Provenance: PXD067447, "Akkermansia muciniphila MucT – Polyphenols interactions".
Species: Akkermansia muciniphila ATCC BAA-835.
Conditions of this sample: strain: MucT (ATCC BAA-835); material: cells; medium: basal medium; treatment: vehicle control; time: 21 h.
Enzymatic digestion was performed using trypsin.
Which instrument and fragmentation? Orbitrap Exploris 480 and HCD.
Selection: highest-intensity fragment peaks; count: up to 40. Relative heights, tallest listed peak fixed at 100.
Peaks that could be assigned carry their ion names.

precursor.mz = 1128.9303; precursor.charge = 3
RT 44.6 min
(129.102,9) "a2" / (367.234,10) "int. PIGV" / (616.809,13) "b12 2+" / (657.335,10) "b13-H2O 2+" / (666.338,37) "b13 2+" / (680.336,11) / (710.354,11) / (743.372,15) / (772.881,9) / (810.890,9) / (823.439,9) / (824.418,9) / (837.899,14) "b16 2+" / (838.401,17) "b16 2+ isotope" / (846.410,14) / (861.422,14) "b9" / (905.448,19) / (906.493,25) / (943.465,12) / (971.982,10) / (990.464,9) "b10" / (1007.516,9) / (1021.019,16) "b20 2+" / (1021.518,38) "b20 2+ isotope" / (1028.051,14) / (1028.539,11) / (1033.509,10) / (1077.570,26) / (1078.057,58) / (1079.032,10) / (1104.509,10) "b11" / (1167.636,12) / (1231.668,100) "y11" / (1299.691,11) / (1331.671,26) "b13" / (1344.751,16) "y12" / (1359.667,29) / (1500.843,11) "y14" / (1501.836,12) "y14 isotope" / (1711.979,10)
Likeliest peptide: VGRGFATGDENKVPDMPIGVIPIDSIFSPVTR (good, 90%)
Elemental formula: C151H242N40O46S
Calculated monoisotopic mass: 3383.7548 Da
Error: +4.2 ppm
Cleavages seen: 9 of 31
Protein: DNA-directed RNA polymerase subunit alpha (rpoA, B2UL53)
Location: 161-192
Residues the ladder does not order: V1-D9, P14-M16, P17-I18, G19-V20, P22-R32